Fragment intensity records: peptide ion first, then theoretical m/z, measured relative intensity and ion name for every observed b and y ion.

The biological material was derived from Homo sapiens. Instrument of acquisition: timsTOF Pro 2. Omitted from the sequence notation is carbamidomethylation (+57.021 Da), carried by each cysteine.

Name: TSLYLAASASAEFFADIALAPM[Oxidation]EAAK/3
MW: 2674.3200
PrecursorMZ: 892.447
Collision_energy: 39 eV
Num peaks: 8
578.318 57 b5
662.318 56 y6
720.393 64 b7
846.439 100 y8
878.462 49 b9
917.476 82 y9
965.494 58 b10
1165.573 83 b12

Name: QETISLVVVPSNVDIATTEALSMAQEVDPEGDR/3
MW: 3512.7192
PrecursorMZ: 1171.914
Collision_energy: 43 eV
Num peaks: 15
472.240 69 b4
573.263 58 y5
672.356 48 b6
688.290 100 y6
771.425 59 b7
787.358 48 y7
870.493 66 b8
916.401 95 y8
969.562 58 b9
1044.459 69 y9
1115.496 58 y10
1246.537 81 y11
1322.624 86 y25++
1333.569 83 y12
1446.653 90 y13

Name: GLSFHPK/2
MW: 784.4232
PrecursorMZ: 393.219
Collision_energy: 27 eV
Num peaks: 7
244.166 57 y2
258.145 12 b3
381.224 59 y3
528.293 70 y4
542.272 18 b5
615.325 100 y5
728.409 24 y6

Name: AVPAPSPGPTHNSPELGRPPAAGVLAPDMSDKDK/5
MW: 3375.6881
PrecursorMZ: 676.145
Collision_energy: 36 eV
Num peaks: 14
468.211 59 y8++
503.729 68 y9++
505.262 50 y4
560.271 47 y10++
592.294 46 y5
677.362 52 b8
723.334 100 y6
806.406 9 y16++
838.361 40 y7
935.414 67 y8
1006.451 19 y9
1082.557 31 y21++
1119.535 13 y10
1251.624 21 y24++

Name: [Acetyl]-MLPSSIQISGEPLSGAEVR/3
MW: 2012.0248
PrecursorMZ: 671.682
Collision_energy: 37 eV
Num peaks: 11
414.732 8 y8++
474.267 61 y4
531.289 60 y5
558.259 81 b5
618.321 77 y6
671.343 62 b6
671.852 100 y13++
815.426 84 y16++
957.500 80 y9
1282.635 21 b12
1395.719 37 b13

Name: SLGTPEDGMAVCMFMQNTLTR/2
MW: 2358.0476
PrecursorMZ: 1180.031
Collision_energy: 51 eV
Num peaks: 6
359.193 100 b4
604.341 11 y5
732.400 43 y6
863.440 78 y7
1141.549 89 y9
1301.580 87 y10

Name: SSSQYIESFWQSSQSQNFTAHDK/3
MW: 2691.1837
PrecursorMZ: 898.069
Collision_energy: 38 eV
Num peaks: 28
390.162 37 b4
470.236 41 y4
524.246 54 y9++
553.225 34 b5
571.283 47 y5
631.792 36 y11++
666.309 37 b6
675.308 100 y12++
718.352 26 y6
739.337 52 y13++
795.352 28 b7
832.377 34 y14++
832.395 29 y7
882.384 4 b8
905.911 55 y15++
949.427 73 y16++
960.453 4 y8
1013.948 77 y17++
1029.452 39 b9
1047.485 29 y9
1070.490 45 y18++
1152.022 54 y19++
1175.544 26 y10
1216.033 45 b21++
1216.051 40 y20++
1259.567 39 y21++
1262.576 30 y11
1349.608 5 y12

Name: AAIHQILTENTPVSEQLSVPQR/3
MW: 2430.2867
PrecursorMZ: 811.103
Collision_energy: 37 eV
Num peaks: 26
393.224 27 b4
400.230 87 y3
499.299 100 y4
586.331 45 y5
596.820 62 b11++
620.338 58 y11++
634.367 43 b6
645.346 7 b12++
670.862 64 y12++
694.880 60 b13++
699.415 41 y6
747.451 27 b7
802.918 44 b15++
827.473 45 y7
848.499 60 b8
923.489 48 b17++
956.516 34 y8
977.541 67 b9
1043.548 47 y9
1065.066 30 b20++
1088.572 61 y19++
1091.584 60 b10
1142.616 48 y10
1192.632 58 b11
1239.669 64 y11
1475.785 22 b14

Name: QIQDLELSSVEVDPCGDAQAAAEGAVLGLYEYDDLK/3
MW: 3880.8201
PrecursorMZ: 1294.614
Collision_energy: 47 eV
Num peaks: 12
598.320 72 b5
614.808 93 y10++
782.357 100 y6
828.412 10 y15++
927.478 10 b8
1058.504 47 y8
1115.526 60 y9
1228.610 52 y10
1242.621 36 b11
1271.076 72 y24++
1327.678 47 y11
1341.690 11 b12

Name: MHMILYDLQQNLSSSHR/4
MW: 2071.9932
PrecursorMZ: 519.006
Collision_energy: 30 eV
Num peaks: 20
257.119 46 b4++
269.107 35 b2
399.210 53 y3
400.147 76 b3
486.242 21 y4
513.231 41 b4
573.274 61 y5
573.278 4 b9++
585.305 35 y10++
626.315 100 b5
642.818 41 y11++
686.358 42 y6
789.379 22 b6
800.401 58 y7
837.903 43 b14++
904.406 38 b7
928.460 33 y8
971.484 34 y16++
1017.490 26 b8
1056.518 11 y9